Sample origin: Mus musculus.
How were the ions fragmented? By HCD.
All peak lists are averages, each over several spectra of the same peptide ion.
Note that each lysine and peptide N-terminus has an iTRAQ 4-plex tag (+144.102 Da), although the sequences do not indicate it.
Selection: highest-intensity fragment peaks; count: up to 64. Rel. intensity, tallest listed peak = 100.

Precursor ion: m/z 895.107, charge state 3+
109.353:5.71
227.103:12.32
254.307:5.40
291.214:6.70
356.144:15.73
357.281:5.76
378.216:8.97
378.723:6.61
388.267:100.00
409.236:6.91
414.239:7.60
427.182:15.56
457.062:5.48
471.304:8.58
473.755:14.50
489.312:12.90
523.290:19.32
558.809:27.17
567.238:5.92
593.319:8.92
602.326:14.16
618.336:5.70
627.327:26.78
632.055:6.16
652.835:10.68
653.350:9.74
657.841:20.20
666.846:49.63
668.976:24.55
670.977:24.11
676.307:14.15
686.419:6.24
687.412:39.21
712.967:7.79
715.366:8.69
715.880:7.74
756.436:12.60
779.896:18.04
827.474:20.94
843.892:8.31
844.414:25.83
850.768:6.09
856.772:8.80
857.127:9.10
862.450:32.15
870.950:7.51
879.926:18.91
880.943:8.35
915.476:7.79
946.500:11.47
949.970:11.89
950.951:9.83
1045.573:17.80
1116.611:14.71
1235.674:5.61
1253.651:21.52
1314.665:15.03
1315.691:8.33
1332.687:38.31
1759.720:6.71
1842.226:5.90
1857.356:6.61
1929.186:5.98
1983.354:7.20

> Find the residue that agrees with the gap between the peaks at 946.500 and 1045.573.
The distance between the peaks is 99.073, which fits the residue mass of valine (V), 99.068.

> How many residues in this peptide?
21 residues.

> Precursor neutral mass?
Multiplying (m/z − 1.00728) by 3 gives a neutral mass of 2682.299 Da.

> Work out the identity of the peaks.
{"y1": 291.21, "y2": 388.27, "y3": 489.31, "y5": 687.41, "y11²⁺": 676.31, "b5²⁺": 409.24, "b6": 946.50, "b6²⁺": 473.76, "b7": 1045.57, "b7²⁺": 523.29, "b8": 1116.61, "b8²⁺": 558.81, "b9²⁺": 602.33, "b10": 1332.69, "b10²⁺": 666.85, "b11²⁺": 715.37, "b12²⁺": 779.90, "b13²⁺": 844.41, "b14²⁺": 879.93, "y3-H2O": 471.30, "y6-H3PO4": 756.44, "y6-H3PO4²⁺": 378.72, "y7-H3PO4": 827.47, "y7-H3PO4²⁺": 414.24, "y11-H3PO4": 1253.65, "y11-H3PO4²⁺": 627.33, "b9-H2O²⁺": 593.32, "b10-H2O": 1314.67, "b10-H2O²⁺": 657.84, "b16-H3PO4²⁺": 949.97, "parent-H3PO4³⁺": 862.45, "EP internal": 227.10, "EPE internal": 356.14, "PEEA internal": 427.18}

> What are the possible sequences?
SSPKEEVASEPEEAAS[Phospho]PTTPK
P(correct): 99%